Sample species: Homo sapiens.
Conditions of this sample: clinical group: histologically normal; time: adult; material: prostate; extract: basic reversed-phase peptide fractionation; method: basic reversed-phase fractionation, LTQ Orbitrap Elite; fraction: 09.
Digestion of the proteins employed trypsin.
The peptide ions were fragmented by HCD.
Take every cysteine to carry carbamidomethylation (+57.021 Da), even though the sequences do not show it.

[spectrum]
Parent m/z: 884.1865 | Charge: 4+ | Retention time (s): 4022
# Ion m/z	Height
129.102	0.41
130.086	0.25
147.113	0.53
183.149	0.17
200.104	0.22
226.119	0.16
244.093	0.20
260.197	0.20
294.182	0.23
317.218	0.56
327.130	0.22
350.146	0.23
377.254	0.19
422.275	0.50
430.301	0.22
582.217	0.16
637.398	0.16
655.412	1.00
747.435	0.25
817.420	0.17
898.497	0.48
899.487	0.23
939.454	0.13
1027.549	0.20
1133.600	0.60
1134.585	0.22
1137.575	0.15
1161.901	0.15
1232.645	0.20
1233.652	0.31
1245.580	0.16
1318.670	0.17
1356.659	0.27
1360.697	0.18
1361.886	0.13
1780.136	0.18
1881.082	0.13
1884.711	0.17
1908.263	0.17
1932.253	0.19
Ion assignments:
147.113	y1
260.197	y2
317.218	y3
430.301	y4
655.412	y6
898.497	y8
1356.659	y12
422.275	b4
747.435	b7
1133.600	b10
129.102	y1-H2O
130.086	y1-NH3
1137.575	y10-NH3
1245.580	b23-NH3++
226.119	int. PQ
244.093	int. DQ
294.182	int. PPV
First choice: KPPVPLDWAEVQSQGEETNASDQQNEPQLGLK isolated at M+1
Confidence: 90%
Runners-up: n/a
Theoretical neutral mass: 3531.7118 Da | Intensity explained: 59% | Cleavages seen: 10 of 31 | Protein: SUMO-activating enzyme subunit 2 (UBA2, Q9UBT2) | Protein positions: 277-308 | Protein's organism: Homo sapiens